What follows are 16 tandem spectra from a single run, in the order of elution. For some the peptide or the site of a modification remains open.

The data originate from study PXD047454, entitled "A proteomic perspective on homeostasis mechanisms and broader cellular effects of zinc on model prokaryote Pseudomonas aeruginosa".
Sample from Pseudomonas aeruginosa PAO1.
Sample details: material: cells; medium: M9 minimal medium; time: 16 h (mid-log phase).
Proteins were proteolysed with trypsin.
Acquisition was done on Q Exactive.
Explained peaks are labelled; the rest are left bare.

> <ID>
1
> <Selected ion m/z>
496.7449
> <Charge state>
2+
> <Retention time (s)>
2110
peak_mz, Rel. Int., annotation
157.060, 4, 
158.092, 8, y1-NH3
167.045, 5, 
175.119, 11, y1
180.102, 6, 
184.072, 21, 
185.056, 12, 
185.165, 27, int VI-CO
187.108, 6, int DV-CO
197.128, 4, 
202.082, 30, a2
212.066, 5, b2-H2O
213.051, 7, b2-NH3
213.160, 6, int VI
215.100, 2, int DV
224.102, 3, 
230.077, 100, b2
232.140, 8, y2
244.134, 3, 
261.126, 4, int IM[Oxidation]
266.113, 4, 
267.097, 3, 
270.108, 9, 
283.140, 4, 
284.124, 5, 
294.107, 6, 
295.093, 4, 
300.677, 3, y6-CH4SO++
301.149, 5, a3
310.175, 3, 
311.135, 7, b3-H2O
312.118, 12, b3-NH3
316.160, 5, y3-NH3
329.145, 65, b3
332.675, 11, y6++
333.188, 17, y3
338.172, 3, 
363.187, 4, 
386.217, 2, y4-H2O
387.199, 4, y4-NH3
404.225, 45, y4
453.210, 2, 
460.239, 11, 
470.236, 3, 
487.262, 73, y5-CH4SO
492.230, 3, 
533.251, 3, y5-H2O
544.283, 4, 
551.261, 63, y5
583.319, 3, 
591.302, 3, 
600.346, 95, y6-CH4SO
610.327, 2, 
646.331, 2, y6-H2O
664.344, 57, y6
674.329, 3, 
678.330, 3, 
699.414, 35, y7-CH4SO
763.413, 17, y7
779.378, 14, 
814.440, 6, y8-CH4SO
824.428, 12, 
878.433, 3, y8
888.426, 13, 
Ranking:
* NDVIM[Oxidation]ATGR (99%)
Error: -0.4 ppm; Backbone bonds with an ion: 8 of 8; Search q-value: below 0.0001; Stretches of unproven order: none

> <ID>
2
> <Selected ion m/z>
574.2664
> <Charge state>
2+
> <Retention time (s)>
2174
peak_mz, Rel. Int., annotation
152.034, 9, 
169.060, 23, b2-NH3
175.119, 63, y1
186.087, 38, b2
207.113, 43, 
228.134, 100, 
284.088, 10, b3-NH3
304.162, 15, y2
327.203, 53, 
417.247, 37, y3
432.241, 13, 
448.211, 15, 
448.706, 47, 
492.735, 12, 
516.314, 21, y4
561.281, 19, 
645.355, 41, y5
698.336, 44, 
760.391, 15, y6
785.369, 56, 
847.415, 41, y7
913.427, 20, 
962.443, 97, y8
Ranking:
* GQDSDEVIER (99%)
Error: +2.6 ppm; Backbone bonds with an ion: 8 of 9; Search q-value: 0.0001; Stretches of unproven order: G1-Q2
Likely also present: YAQSHEWAR, 2+, precursor 574.27. Ions: 561.281 (y4); 698.336 (y5); 785.369 (y6); 913.427 (y7)

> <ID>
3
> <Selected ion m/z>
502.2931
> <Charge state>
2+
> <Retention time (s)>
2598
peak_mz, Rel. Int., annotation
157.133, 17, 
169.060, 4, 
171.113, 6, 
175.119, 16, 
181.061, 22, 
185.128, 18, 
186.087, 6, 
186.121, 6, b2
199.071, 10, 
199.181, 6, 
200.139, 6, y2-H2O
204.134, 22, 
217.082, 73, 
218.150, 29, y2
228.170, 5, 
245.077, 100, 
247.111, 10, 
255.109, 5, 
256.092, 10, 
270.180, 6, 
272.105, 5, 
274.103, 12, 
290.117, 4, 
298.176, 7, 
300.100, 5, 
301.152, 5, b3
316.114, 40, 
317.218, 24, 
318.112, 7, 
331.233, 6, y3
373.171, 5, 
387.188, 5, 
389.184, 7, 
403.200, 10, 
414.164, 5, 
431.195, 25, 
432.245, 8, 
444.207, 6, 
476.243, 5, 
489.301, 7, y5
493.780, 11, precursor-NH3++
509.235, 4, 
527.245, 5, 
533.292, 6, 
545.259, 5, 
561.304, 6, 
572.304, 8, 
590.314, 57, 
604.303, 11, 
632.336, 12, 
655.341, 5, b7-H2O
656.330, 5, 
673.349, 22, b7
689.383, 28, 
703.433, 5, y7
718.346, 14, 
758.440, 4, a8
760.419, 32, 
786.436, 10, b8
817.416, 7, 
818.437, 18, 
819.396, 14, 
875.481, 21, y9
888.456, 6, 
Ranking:
* KGDTLSAIAK (90%)
Error: +0.7 ppm; Backbone bonds with an ion: 6 of 9; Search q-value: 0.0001; Stretches of unproven order: T4-L5, S6-A7, A9-K10
Likely also present: DEAVGTDLGK, 2+, precursor 502.75. Ions: 204.134 (y2); 245.077 (b2); 316.114 (b3); 317.218 (y3); 432.245 (y4); 533.292 (y5); 590.314 (y6); 689.383 (y7); 760.419 (y8)

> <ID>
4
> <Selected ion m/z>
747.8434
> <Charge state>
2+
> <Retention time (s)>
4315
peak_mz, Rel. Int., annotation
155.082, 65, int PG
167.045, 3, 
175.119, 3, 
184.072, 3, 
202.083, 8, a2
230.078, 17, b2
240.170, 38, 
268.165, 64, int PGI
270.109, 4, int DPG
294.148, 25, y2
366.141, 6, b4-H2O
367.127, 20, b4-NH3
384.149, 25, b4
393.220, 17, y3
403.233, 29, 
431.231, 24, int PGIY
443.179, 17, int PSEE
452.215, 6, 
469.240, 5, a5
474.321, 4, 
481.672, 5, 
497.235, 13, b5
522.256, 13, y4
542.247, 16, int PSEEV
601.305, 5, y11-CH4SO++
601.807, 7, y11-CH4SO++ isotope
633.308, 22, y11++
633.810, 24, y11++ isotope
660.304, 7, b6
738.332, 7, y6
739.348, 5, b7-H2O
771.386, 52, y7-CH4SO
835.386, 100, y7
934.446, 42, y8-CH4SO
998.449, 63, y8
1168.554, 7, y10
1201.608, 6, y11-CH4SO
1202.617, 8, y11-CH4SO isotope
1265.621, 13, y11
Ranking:
* NDPGIYPSEEVM[Oxidation]K (99%)
Error: +1.0 ppm; Backbone bonds with an ion: 9 of 12; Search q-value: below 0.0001; Stretches of unproven order: N1-D2, S8-E9, M12-K13

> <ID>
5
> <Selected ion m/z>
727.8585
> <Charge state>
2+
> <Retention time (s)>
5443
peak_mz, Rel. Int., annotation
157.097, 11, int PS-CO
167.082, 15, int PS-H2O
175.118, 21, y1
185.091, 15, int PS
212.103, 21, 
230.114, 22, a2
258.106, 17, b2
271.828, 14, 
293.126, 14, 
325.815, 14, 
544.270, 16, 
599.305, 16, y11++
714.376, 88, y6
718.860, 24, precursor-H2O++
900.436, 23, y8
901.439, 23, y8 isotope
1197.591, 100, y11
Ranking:
* QEPSLGEPLAEER (90%)
Error: -1.7 ppm; Backbone bonds with an ion: 4 of 12; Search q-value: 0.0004; Stretches of unproven order: Q1-E2, P3-L5, G6-E7, P8-E12

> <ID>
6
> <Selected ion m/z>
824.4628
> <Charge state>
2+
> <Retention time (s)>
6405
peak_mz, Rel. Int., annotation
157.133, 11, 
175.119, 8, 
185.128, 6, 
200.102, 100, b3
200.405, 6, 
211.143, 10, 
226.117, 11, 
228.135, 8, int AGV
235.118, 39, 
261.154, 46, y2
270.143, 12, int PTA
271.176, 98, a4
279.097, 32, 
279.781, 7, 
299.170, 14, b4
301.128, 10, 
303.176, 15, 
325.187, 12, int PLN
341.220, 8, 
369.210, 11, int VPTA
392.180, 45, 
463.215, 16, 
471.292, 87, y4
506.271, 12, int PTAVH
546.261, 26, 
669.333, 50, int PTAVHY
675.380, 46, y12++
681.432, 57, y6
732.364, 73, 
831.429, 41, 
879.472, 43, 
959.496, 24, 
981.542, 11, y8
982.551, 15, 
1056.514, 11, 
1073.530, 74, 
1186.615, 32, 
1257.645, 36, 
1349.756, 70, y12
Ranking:
* AAGVPTAVHYPIPLNK (90%)
Error: -2.0 ppm; Backbone bonds with an ion: 6 of 15; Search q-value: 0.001; Stretches of unproven order: A1-G3, P5-V8, H9-Y10, P11-I12, P13-L14, N15-K16

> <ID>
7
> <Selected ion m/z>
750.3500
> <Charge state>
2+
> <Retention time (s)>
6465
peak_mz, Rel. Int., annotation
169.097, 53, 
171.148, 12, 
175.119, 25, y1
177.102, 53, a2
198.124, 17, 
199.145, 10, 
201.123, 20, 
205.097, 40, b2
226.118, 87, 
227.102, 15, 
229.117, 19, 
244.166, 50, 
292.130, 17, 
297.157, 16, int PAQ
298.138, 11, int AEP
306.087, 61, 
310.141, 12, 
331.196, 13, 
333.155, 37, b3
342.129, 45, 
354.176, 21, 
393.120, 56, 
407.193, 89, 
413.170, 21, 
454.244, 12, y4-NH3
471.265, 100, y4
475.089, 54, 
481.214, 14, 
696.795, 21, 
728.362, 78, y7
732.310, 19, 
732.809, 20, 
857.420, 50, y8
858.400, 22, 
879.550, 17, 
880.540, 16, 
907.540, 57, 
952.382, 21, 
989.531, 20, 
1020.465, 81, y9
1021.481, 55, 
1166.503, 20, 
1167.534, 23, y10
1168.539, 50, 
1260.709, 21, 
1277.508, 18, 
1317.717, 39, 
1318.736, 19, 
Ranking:
* GFQFYEGAEPAQR (99%)
Error: +0.9 ppm; Backbone bonds with an ion: 7 of 12; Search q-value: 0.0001; Stretches of unproven order: G1-F2, G7-E9, P10-Q12

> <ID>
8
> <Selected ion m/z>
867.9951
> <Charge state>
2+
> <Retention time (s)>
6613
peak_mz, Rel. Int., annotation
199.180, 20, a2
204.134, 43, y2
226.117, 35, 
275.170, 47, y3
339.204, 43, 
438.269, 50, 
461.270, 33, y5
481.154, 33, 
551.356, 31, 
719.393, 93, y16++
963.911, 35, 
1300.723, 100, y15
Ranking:
* LIAHGAGASIVNLGSVAGK (90%)
Error: -1.8 ppm; Backbone bonds with an ion: 5 of 18; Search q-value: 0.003; Stretches of unproven order: L1-A3, G5-G14, S15-V16, G18-K19

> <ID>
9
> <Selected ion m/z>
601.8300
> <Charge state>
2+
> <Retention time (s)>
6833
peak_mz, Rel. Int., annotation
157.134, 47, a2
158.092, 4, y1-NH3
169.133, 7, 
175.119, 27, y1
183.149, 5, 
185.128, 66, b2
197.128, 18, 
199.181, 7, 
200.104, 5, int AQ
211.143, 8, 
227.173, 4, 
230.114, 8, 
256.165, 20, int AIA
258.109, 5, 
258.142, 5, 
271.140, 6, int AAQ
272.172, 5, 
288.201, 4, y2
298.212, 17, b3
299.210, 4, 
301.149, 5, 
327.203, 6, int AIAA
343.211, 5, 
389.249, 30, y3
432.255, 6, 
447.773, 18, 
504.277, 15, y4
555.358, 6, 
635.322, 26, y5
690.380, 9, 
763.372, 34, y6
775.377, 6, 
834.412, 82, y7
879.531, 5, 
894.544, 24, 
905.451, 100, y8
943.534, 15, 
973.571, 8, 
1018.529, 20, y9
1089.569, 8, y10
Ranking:
* LAIAAQMDTLR (99%)
Error: -2.9 ppm; Backbone bonds with an ion: 10 of 10; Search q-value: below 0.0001; Stretches of unproven order: none

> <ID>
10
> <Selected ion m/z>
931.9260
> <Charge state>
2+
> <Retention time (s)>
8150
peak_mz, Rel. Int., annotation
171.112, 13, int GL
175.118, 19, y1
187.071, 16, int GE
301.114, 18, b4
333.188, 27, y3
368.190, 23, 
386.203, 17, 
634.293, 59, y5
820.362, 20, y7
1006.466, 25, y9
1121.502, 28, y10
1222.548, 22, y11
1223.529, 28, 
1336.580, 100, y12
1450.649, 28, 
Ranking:
* GGEGLINTDSVADWDSAR (99%)
Error: -3.6 ppm; Backbone bonds with an ion: 9 of 17; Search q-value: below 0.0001; Stretches of unproven order: G1-G4, S10-V11, A12-D13, W14-D15, S16-A17

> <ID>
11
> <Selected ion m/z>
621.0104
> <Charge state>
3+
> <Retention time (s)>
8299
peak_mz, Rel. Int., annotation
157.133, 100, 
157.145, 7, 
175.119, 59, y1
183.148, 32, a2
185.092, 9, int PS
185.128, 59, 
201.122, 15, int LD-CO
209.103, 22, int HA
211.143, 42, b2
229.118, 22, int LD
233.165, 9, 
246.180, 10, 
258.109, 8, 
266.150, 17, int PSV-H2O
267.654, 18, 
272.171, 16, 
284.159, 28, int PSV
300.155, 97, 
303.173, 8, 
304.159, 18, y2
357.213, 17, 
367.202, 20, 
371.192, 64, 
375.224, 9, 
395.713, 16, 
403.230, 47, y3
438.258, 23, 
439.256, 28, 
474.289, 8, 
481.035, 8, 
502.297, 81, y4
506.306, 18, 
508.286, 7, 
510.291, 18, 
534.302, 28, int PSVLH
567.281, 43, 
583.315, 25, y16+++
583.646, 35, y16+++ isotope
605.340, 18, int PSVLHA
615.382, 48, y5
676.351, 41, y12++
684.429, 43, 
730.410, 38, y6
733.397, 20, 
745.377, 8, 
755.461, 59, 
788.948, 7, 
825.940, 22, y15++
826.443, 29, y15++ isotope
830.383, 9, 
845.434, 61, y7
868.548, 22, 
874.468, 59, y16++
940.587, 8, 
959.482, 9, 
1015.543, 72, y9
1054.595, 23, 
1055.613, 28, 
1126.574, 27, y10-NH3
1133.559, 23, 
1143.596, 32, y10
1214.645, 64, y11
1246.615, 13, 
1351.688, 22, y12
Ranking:
* IPSVLHAQGLDDIVVER (99%)
Error: -0.6 ppm; Backbone bonds with an ion: 13 of 16; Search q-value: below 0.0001; Stretches of unproven order: S3-L5, G9-L10
Likely also present: ALDAIAPLVEVK, 2+, precursor 619.87. Ions: 185.128 (b2); 246.180 (y2); 300.155 (b3); 371.192 (b4); 375.224 (y3); 474.289 (y4); 684.429 (y6); 755.461 (y7); 868.548 (y8)

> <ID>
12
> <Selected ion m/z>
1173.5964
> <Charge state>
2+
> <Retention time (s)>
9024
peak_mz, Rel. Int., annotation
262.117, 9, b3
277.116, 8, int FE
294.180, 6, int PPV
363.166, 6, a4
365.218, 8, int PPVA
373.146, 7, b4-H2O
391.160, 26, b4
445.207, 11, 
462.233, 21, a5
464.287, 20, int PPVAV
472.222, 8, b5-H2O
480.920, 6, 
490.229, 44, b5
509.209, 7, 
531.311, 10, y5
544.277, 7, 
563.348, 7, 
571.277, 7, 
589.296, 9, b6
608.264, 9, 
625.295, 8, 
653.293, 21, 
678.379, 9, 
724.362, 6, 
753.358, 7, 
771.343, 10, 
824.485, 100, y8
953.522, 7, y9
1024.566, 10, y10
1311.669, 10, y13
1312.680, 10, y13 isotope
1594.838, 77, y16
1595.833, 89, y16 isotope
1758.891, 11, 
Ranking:
* GGFEVVYPSVSAEAEPPVAVVDK (90%)
Error: -0.4 ppm; Backbone bonds with an ion: 10 of 22; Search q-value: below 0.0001; Stretches of unproven order: G1-F3, P8-V10, S11-E13, P16-V18, A19-K23

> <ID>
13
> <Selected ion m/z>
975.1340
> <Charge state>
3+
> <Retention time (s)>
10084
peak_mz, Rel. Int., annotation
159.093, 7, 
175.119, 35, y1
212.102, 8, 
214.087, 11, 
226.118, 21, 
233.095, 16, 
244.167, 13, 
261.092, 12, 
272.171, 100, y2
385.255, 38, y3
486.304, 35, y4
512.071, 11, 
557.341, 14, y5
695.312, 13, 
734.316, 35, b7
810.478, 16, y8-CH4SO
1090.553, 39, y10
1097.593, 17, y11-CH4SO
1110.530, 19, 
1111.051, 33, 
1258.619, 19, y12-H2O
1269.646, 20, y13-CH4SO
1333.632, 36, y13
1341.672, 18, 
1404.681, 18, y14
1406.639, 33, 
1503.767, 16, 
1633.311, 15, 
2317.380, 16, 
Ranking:
* FM[Oxidation]GPEGVGNSEITAIAGDASEGM[Oxidation]LATLPR (90%)
Error: +2.1 ppm; Backbone bonds with an ion: 9 of 28; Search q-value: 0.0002; Stretches of unproven order: F1-V7, G8-I15, G17-A19, S20-L24

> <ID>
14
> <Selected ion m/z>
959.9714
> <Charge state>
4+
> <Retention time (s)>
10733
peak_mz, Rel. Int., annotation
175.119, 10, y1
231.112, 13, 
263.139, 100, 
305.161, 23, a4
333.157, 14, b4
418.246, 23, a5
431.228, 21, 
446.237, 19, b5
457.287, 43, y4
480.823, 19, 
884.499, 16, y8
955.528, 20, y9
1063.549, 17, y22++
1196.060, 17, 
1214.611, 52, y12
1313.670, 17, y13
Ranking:
* GAGFLLNDEMDDFSAKPGVANAFGVVGSDANAIEPGKR (60%)
* none of these (40%)

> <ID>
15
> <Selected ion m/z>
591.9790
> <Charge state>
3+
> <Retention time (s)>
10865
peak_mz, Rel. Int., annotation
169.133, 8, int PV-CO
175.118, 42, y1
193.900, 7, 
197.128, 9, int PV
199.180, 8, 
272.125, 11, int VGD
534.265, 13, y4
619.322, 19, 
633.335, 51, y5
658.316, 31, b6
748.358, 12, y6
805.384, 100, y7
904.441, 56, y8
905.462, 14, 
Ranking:
* FDQAPVLVVGDVMLDR (90%)
Error: +1.2 ppm; Backbone bonds with an ion: 7 of 15; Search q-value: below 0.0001; Stretches of unproven order: F1-V6, L7-V8, M13-D15

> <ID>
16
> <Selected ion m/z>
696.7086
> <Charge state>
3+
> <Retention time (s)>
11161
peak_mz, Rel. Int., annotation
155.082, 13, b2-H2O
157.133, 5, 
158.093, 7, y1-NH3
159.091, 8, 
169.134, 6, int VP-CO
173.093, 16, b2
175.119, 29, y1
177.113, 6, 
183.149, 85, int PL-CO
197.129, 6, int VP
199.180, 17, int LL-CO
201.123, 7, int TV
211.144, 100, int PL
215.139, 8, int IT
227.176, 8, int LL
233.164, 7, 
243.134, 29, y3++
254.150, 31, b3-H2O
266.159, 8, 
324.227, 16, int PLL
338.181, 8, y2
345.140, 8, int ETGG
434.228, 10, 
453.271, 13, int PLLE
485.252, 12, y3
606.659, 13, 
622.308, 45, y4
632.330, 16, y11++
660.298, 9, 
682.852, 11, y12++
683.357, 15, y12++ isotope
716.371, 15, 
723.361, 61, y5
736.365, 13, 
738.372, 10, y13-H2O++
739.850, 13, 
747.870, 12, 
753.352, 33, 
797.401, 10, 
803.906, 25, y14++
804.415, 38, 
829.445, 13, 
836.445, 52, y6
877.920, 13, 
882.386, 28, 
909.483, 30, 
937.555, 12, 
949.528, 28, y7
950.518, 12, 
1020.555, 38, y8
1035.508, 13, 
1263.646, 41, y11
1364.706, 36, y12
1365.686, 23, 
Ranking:
* ATVPLLETGGEALITHFYR (99%)
Error: -0.6 ppm; Backbone bonds with an ion: 12 of 18; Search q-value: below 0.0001; Stretches of unproven order: A1-T2, V3-L5, L6-E7, G9-E11